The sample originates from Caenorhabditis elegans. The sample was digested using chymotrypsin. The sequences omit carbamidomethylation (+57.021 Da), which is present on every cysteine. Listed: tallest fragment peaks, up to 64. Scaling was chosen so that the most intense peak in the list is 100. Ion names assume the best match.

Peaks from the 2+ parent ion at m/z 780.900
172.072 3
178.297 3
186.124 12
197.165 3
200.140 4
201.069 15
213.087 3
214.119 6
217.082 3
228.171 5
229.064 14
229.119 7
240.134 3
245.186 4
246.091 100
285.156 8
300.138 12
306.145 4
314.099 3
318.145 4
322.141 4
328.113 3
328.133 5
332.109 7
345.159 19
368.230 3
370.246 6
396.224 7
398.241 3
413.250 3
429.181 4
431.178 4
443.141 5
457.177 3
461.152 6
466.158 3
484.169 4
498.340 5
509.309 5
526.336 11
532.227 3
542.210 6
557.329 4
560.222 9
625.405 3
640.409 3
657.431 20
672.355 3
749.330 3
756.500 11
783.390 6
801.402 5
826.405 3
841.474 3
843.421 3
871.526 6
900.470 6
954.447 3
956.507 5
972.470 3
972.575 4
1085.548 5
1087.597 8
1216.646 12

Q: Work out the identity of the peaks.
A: {"int. GN": 172.072, "int. NV-CO": 186.124, "int. NV": 214.119, "int. DT": 217.082, "int. VK": 228.171, "b2-NH3": 229.064, "int. VE": 229.119, "y2": 245.186, "b2": 246.091, "int. LGN": 285.156, "int. DTD-H2O": 314.099, "b3-NH3": 328.133, "int. DTD": 332.109, "b3": 345.159, "y4-H2O": 398.241, "int. KLGN": 413.250, "int. DTDV": 431.178, "b4-NH3": 457.177, "int. EDTD": 461.152, "y6-NH3": 640.409, "y6": 657.431, "y7": 756.500, "y8": 871.526, "y9": 972.575, "y10": 1087.597, "y11": 1216.646}

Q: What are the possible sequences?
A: MNVEDTDVKLGNIL
Estimated confidence: 99%

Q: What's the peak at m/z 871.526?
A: m/z 871.526 corresponds to y8, i.e. the last 8 residues (DVKLGNIL), charge 1+.